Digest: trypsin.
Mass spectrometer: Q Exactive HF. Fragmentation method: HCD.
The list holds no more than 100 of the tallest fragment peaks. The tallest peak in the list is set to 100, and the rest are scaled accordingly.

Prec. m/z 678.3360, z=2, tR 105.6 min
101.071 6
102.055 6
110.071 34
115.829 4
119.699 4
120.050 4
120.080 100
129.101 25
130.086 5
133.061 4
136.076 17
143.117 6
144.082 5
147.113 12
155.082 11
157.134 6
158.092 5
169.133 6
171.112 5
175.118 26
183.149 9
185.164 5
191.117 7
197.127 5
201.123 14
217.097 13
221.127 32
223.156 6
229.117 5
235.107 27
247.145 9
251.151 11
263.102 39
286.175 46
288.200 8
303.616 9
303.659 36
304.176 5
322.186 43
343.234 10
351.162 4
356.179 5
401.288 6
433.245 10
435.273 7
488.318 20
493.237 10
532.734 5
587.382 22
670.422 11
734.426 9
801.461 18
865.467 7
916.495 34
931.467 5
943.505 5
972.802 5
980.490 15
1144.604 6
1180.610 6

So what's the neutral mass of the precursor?
1354.657 Da, which is the difference m/z − 1.00728 multiplied by 2.

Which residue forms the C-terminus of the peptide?
Arginine [R].

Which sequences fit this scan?
FDIDMM[+15.9949]VSLLR
How sure: 0.90
Next best: FDIDM[+15.9949]MVSLLR - 0.10

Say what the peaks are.
120.08 immonium F; 158.09 y1-NH3; 175.12 y1; 235.11 a2; 263.10 b2; 288.20 y2; 401.29 y3; 488.32 y4; 587.38 y5; 670.42 y6-CH4SO; 734.43 y6; 801.46 y7-CH4SO; 865.47 y7; 916.50 y8-CH4SO; 980.49 y8; 1144.60 y10-CH4SO